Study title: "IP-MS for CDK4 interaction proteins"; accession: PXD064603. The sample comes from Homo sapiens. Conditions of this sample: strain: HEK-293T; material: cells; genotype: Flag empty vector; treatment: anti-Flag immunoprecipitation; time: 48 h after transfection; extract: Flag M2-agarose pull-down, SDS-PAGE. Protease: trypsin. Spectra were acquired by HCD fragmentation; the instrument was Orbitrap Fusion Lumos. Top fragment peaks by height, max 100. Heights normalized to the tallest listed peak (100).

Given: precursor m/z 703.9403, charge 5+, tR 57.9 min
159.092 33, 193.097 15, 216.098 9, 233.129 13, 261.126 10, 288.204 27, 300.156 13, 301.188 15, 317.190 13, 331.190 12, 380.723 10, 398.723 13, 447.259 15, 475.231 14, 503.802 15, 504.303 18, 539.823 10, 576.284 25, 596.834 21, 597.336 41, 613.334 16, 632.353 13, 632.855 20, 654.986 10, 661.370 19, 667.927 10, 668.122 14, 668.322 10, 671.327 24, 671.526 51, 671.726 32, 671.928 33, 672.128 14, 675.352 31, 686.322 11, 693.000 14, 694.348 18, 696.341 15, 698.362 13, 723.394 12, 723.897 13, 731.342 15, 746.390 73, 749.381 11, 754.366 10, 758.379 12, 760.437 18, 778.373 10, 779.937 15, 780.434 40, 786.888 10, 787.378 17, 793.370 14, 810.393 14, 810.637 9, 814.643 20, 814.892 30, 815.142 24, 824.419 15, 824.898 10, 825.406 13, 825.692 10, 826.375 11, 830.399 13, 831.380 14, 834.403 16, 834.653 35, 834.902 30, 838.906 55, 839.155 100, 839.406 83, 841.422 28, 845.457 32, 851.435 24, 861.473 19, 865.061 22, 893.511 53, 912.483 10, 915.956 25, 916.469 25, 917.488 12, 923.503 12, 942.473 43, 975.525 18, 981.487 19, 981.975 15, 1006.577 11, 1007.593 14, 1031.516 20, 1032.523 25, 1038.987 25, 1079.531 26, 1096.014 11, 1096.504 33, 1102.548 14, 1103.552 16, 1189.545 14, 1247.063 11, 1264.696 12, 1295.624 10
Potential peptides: {"YPIEHGIITNWDDMEK(cm)IWHHTFYNELR": "toss-up, 40%"}
Measured neutral mass: 3514.665 Da
Assigned peaks: {"imm. W": 159.09, "a(2)": 233.13, "b(2)": 261.13, "y(2)": 288.20, "y(26) 5+": 671.33, "y(26) 5+ M+1": 671.53, "y(26) 5+ M+2": 671.73, "y(26) 5+ M+3": 671.93, "y(15) 3+": 693.00, "y(5)": 694.35, "y(16) 3+": 731.34, "y(11)-H2O 2+": 749.38, "y(11) 2+": 758.38, "y(17) 3+": 793.37, "y(18) 3+": 831.38, "y(6)": 841.42, "y(12) 2+": 851.44, "y(19) 3+": 865.06, "y(13) 2+": 915.96, "b(8)": 923.50, "y(7)": 942.47, "y(14) 2+": 981.49, "y(15) 2+": 1038.99, "y(8)": 1079.53, "y(16) 2+": 1096.50, "y(17) 2+": 1189.55}